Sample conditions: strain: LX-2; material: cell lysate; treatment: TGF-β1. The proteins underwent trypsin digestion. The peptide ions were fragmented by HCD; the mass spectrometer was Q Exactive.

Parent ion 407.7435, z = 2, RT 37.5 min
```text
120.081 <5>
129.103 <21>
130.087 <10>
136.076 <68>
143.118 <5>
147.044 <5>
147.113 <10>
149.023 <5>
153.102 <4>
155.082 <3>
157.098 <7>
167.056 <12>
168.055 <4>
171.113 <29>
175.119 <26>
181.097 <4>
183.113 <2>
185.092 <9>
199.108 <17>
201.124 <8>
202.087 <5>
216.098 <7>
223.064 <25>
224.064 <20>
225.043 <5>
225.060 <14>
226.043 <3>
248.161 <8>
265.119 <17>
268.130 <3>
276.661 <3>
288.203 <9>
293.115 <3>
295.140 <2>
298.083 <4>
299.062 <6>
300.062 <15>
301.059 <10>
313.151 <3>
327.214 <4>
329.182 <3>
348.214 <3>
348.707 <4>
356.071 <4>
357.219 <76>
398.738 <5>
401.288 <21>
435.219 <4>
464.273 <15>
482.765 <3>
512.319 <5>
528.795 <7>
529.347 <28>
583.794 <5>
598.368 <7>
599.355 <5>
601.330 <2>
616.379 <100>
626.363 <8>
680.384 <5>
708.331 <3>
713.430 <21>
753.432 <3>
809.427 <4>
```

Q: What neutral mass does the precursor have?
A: 813.472 Da, which is the difference m/z − 1.00728 multiplied by 2.

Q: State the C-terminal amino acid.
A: It is arginine (R).

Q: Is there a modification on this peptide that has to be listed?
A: No, nothing to report.

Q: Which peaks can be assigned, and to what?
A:
616.379: y5
357.219: y6++
171.113: a2
529.347: y4
175.119: y1
401.288: y3
713.430: y6
199.108: b2
288.203: y2
185.092: internal-PS
216.098: internal-SQ
157.098: internal-PS-CO
598.368: y5-H2O
512.319: y4-NH3
398.738: p-H2O++
599.355: y5-NH3
348.707: y6-NH3++
181.097: b2-H2O
313.151: internal-PSQ
329.182: internal-SQI
348.214: y6-H2O++
268.130: b3-H2O
295.140: internal-PSQ-H2O

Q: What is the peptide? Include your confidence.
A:
1. TPSQIIR (99%)

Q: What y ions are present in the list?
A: y1, y2, y3, y4, y5 and y6.